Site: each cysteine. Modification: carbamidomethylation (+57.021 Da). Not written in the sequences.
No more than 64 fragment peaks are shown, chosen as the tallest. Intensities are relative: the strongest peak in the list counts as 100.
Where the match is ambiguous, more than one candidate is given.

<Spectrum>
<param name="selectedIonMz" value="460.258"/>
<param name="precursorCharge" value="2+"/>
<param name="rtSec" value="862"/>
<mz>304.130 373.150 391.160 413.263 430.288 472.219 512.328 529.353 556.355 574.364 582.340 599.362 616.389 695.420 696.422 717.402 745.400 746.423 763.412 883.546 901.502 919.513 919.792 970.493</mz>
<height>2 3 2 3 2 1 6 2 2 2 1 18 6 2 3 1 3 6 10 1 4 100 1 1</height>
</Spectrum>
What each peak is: b3+ at 304.130, b4-H2O+ at 373.150, b4+ at 391.160, y3-NH3+ at 413.263, y3+ at 430.288, b5-H2O+ at 472.219, y4-NH3+ at 512.328, y4+ at 529.353, y5-NH3+ at 599.362, y5+ at 616.389, a7+ at 717.402, b7+ at 745.400, y6-NH3+ at 746.423, prec+ at 919.513
Top hit: [Formyl]-GAFSVVRR
Posterior probability: 85%
Competing matches: another sequence or form [15%]
Molecular formula: C40H66N14O11; Theoretical neutral mass: 918.5035 Da; Explained intensity: 85%; Bonds covered: 4 of 7; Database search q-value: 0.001; Precursor neutral mass: 918.501 Da; Order not shown by the fragments: G1-F3, V6-R7

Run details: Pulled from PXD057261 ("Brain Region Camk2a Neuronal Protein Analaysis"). organism=Mus musculus. Sample conditions: extract: BONCAT-labelled protein enrichment (DBCO beads). The proteins had been digested by trypsin. The instrument in this experiment was timsTOF Pro.